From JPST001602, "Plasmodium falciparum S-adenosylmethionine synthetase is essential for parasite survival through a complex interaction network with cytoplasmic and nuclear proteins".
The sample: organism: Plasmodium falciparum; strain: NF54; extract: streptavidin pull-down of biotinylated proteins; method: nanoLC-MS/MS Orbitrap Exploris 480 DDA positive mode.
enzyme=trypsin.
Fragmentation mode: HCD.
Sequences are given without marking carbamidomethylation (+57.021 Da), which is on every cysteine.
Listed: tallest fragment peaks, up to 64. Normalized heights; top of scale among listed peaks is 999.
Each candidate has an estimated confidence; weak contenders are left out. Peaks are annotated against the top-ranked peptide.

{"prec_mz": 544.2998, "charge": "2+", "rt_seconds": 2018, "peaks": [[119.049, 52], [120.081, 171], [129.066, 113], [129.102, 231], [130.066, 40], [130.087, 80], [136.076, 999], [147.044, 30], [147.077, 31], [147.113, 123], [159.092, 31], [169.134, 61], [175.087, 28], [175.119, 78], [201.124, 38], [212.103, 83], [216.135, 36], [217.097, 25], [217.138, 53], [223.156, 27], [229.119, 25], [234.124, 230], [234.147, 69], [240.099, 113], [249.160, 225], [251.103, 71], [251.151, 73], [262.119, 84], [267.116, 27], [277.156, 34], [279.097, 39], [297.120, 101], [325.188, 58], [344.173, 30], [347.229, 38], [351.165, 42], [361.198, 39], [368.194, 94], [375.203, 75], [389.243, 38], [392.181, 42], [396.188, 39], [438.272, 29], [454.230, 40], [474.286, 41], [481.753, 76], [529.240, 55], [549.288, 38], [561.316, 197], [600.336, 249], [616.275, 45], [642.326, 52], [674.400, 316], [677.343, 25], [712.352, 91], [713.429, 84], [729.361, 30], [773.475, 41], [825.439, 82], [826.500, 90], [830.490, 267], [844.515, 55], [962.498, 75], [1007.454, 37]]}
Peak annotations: 159.09 is Imm-W, 175.12 is y_1, 240.10 is b_2-18, 297.12 is b_3-18, 344.17 is y_2-17, 361.20 is y_2, 396.19 is b_4-18, 474.29 is y_3, 561.32 is y_4, 674.40 is y_5, 773.48 is y_6, 830.49 is y_7
Suggested sequence: EQGVLSLWR
P(correct): 0.99
Alternative assignments: none in contention
Mods: none | Elemental formula: C49H78N14O14 | Matched intensity: 22% | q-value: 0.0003 | Residues the ladder does not order: E1-Q2
Probable second peptide in the scan: YLDYIHLYSDISK, 3+, precursor 543.94. Ions: 147.11 is y_1, 234.15 is y_2, 277.16 is b_2, 347.23 is y_3, 392.18 is b_3, 549.29 is y_5, 712.35 is y_6, 825.44 is y_7, 962.50 is y_8